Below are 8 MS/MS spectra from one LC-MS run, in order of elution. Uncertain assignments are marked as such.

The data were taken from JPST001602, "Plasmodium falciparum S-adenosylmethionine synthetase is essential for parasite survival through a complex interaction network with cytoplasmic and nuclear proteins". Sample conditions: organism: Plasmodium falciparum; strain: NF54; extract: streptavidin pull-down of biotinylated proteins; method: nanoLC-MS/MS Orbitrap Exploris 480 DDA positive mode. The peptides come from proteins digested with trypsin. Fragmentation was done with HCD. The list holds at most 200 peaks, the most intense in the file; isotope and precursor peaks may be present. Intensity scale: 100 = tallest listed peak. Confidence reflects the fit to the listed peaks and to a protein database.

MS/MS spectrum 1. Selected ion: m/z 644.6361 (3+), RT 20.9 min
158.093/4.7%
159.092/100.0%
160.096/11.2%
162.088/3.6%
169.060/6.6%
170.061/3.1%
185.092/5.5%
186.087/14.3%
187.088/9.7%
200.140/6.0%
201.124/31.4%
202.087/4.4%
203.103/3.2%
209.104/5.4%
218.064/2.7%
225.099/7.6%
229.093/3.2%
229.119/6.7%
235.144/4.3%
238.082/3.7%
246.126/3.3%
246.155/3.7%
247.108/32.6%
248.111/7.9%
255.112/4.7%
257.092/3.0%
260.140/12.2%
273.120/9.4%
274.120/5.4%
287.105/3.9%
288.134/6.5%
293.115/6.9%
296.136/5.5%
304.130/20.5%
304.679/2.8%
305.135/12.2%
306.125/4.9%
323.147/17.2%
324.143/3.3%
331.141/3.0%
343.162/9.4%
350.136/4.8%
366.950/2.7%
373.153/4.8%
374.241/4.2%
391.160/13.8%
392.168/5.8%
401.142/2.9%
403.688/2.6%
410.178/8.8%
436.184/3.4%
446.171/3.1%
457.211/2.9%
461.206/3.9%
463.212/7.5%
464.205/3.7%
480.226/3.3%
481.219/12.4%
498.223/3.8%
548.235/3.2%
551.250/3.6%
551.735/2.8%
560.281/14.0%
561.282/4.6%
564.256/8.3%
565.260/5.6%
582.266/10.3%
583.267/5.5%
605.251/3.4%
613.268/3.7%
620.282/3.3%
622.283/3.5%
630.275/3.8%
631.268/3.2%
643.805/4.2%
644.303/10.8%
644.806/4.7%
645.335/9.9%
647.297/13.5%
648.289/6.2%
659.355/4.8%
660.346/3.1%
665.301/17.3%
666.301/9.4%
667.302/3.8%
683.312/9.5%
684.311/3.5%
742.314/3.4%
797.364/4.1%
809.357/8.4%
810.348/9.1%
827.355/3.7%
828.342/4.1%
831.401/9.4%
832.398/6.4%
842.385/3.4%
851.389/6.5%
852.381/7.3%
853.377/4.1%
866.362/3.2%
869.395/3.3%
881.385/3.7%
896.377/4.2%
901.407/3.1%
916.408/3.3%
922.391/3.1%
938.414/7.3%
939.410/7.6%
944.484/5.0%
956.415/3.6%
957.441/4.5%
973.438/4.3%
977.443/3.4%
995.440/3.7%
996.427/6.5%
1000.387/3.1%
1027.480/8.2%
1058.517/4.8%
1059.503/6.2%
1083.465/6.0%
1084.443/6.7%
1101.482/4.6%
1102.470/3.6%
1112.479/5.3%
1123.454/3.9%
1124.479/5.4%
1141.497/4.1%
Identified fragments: -
Top candidate: no confident match

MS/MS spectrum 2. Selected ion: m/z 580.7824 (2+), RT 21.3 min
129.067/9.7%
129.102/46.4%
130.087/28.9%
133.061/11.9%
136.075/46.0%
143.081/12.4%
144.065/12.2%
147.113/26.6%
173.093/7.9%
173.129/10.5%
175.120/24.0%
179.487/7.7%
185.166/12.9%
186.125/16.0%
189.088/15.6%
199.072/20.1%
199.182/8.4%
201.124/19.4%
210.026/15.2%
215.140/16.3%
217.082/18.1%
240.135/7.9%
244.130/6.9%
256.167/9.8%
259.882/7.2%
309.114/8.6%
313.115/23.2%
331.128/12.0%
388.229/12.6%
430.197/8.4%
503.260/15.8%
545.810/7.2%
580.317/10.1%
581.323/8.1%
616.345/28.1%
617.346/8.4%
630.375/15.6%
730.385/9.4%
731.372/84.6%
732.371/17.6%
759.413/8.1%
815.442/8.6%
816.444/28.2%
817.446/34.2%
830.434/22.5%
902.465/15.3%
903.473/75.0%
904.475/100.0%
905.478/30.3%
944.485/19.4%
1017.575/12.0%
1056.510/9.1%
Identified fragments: -
Top candidate: unassigned

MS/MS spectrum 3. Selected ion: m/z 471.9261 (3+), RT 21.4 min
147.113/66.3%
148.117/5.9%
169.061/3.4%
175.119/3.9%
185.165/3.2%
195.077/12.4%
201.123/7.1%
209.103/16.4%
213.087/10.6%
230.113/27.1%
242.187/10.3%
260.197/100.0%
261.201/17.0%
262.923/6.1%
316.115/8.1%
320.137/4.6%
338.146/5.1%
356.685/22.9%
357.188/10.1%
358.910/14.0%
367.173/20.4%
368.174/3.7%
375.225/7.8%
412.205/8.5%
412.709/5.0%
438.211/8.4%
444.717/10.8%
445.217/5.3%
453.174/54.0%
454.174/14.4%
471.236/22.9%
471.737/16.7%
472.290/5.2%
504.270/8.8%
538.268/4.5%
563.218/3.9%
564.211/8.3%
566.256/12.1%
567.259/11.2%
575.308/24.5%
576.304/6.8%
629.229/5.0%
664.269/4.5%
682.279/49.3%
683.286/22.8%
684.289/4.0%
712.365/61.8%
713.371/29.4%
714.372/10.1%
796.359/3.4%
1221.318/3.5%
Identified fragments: -
Top candidate: not identified

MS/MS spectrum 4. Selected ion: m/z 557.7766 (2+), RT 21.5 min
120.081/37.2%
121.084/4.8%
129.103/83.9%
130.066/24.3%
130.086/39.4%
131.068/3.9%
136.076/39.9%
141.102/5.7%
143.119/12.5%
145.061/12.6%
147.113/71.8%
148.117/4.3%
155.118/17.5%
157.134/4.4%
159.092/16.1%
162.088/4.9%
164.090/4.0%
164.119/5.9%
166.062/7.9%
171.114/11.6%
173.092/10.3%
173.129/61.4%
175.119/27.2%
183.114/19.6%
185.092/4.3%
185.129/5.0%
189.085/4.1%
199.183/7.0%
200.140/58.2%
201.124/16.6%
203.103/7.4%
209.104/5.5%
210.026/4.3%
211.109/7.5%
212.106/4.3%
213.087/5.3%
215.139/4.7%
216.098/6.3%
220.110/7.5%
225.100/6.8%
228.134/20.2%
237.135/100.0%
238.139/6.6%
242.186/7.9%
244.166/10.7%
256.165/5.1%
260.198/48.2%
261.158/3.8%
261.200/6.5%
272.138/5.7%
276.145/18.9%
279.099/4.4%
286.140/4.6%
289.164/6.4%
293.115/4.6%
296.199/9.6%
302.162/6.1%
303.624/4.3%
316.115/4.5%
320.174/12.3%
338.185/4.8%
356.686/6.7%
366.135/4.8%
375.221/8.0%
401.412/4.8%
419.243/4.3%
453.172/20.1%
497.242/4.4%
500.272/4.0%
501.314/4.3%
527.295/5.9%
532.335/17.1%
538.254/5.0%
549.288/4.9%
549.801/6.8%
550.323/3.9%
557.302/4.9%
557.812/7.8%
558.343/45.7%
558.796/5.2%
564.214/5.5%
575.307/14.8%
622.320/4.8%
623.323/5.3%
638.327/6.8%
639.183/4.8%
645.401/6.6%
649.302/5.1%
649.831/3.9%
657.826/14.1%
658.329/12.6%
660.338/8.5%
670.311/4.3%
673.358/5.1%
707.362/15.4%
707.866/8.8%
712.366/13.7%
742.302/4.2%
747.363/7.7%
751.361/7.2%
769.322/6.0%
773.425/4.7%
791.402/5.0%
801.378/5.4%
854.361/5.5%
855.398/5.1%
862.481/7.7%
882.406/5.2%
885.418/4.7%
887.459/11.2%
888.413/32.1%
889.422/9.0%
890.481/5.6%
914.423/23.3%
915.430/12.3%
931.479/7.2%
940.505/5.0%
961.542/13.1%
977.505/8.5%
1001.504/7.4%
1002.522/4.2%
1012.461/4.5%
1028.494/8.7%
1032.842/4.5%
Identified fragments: y1 +K at 147.113, y2 +P at 244.166, y6 at 622.320, y7 +E at 751.361, y8 +Y at 914.423, b2 +TV at 201.124, y1-H2O at 129.103, y1-NH3 at 130.086, b2-H2O at 183.114, a2 at 173.129, imm(F) at 120.081, imm(Y) at 136.076, imm(F) isotope at 121.084, y1 isotope at 148.117, y8 isotope at 915.430
Top candidate: TVYESSGFPK 70%

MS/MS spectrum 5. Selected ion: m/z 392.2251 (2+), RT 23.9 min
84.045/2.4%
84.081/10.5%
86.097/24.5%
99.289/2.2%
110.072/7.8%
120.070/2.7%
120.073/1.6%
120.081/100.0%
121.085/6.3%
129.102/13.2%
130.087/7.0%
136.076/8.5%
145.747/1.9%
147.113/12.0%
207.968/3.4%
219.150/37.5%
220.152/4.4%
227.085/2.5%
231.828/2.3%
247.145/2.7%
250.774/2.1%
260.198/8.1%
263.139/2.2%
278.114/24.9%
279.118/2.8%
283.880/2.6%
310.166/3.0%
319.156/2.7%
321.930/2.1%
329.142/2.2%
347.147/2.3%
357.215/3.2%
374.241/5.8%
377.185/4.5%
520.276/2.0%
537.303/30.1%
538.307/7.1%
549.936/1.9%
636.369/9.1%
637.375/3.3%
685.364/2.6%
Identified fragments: -
Top candidate: no peptide assigned

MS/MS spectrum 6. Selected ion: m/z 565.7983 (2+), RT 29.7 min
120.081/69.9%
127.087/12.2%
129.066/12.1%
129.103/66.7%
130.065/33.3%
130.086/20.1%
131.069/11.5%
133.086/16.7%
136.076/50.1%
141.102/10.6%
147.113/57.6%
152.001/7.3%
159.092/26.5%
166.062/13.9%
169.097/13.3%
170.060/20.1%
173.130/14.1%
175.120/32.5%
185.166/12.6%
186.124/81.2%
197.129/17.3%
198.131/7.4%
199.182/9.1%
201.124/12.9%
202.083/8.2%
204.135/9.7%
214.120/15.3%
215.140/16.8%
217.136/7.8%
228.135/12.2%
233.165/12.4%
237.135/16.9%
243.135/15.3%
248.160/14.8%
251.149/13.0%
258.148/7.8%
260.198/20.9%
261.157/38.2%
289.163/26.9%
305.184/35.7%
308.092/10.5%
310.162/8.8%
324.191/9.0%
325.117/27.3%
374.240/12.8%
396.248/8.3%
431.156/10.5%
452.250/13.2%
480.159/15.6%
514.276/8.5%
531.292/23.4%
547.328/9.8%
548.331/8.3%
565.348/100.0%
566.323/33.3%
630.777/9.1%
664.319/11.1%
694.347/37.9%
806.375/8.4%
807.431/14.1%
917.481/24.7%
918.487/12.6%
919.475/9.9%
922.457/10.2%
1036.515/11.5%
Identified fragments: -
Top candidate: unknown

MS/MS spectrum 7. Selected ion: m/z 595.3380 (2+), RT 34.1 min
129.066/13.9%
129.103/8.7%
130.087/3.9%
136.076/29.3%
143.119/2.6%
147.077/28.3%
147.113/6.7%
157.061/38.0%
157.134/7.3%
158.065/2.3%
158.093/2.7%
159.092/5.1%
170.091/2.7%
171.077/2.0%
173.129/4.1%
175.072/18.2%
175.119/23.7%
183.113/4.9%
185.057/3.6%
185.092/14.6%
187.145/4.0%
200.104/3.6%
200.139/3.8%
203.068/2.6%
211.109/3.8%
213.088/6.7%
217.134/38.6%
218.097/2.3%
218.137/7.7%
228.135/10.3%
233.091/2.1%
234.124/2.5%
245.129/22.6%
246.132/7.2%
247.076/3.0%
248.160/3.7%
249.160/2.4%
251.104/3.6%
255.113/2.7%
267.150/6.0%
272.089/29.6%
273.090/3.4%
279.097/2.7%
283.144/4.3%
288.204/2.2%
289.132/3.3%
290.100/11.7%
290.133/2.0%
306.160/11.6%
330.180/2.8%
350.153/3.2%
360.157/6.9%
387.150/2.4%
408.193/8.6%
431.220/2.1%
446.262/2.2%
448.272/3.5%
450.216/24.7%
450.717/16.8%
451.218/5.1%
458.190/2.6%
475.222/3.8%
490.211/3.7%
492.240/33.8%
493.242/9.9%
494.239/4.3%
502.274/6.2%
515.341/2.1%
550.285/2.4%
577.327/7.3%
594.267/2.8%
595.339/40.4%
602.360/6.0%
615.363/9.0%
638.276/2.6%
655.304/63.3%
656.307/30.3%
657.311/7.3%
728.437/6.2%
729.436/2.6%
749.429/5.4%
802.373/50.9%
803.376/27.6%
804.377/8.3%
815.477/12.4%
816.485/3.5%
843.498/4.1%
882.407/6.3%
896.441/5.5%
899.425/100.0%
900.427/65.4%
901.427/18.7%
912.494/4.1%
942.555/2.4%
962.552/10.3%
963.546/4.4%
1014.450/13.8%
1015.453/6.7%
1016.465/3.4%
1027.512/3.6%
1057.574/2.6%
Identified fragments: y1 +R at 175.119, y4 +NVN at 502.274, y5 +I at 615.363, y6 +L at 728.437, y7 +S at 815.477, y8 +F at 962.552, b2 +LN at 228.135, y1-NH3 at 158.093, b2-NH3 at 211.109, a2 at 200.139, p 2+ at 595.339, y6 isotope at 729.436, y7 isotope at 816.485
Top candidate: LNFSLINVNR 80%
Likely also present: SSDPFYWMR [z=2] - b2 at 175.072, b3 at 290.100, y2 at 306.160, b4 at 387.150, y3 at 492.240, y4 at 655.304, y5 at 802.373, y6 at 899.425, y7 at 1014.450

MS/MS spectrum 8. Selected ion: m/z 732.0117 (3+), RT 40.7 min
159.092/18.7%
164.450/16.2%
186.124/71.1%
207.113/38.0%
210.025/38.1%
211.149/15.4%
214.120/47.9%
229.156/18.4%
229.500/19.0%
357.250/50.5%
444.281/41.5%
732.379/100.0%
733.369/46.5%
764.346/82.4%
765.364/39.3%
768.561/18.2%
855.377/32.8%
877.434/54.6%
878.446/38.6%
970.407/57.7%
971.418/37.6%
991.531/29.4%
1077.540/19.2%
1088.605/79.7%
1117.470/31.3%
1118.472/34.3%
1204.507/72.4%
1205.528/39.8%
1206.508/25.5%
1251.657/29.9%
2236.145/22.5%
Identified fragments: -
Top candidate: not identified